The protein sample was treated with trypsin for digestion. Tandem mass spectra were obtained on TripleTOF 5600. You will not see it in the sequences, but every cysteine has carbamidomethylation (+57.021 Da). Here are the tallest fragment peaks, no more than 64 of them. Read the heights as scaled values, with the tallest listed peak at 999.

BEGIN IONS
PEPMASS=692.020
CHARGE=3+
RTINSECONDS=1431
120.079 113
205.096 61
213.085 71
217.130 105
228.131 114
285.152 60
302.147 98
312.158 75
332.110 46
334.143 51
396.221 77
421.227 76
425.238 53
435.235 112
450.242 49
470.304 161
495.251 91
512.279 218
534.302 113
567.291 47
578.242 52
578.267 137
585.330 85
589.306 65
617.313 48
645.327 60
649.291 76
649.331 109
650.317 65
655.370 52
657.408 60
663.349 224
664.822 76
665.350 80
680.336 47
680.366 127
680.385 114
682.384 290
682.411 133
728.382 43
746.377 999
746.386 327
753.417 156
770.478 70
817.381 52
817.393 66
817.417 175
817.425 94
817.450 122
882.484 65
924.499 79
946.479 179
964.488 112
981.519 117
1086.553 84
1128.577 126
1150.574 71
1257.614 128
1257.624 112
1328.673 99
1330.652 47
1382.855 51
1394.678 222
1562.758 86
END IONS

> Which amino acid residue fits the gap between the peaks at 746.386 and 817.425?
The observed gap, 71.039, agrees with the residue mass of alanine (A), 71.037.

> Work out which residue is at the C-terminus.
R, arginine.

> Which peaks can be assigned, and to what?
435.235 is y3; 534.302 is y4; 649.331 is y5; 746.386 is y6; 817.425 is y7; 946.479 is y8; 1150.574 is y10; 1394.678 is y12; 1562.758 is y14; 228.131 is b2; 512.279 is b5; 680.366 is b7; 924.499 is b9; 981.519 is b10; 1128.577 is b11; 1257.624 is b12; 1328.673 is b13; 470.304 is y4-CH4SO; 585.330 is y5-CH4SO; 682.384 is y6-CH4SO; 728.382 is y6-H2O; 753.417 is y7-CH4SO; 1086.553 is y10-CH4SO; 495.251 is b5-NH3; 663.349 is b7-NH3; 964.488 is b10-NH3; 285.152 is internal NIG; 302.147 is internal PFG; 312.158 is internal PDV; 334.143 is internal GFE; 425.238 is internal PDVI; 578.267 is internal PFGFE; 617.313 is internal PAPFGF; 649.291 is internal PFGFEA; 120.079 is F immonium

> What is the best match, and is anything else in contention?
LNIGNPAPFGFEAPDVIM[+15.9949]R
Chance of being right: 0.99

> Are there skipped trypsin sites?
Count: 0.